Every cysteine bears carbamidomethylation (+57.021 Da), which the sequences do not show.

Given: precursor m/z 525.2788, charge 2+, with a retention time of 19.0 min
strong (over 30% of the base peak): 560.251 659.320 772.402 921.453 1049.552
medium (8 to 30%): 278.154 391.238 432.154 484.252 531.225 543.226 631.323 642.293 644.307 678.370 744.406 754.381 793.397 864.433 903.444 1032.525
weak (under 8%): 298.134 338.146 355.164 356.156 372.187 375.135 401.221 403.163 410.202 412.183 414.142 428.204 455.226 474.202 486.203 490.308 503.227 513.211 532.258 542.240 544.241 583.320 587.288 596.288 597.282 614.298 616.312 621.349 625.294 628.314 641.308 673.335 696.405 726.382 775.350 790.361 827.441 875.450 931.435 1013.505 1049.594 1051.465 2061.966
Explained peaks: 278.154 = y2+ | 355.164 = b4-NH3+ | 372.187 = b4+ | 375.135 = internal ADGM | 391.238 = y3+ | 401.221 = internal GMVI | 403.163 = internal DGMV | 412.183 = b5-NH3+ | 490.308 = y4+ | 532.258 = a6+ | 542.240 = b6-H2O+ | 543.226 = b6-NH3+ | 560.251 = b6+ | 621.349 = y5+ | 631.323 = a7+ | 641.308 = b7-H2O+ | 642.293 = b7-NH3+ | 659.320 = b7+ | 678.370 = y6+ | 744.406 = a8+ | 772.402 = b8+ | 793.397 = y7+ | 864.433 = y8+ | 875.450 = a9+ | 903.444 = b9+ | 921.453 = y9+ | 1049.552 = prec+
Candidate sequences: {"KGADGMVIMK": 0.99}
Molecular formula: C44H80N12O13S2
Mass error: +2.0 ppm
Cleavages seen: 9 of 9
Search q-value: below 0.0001
Precursor neutral mass: 1048.543 Da
Order not shown by the fragments: none

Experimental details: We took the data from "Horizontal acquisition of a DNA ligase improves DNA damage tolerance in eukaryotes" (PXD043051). Species of origin: Adineta vaga. Experimental condition: material: whole animal soluble protein extract. The protease here was trypsin. Recorded on timsTOF Pro.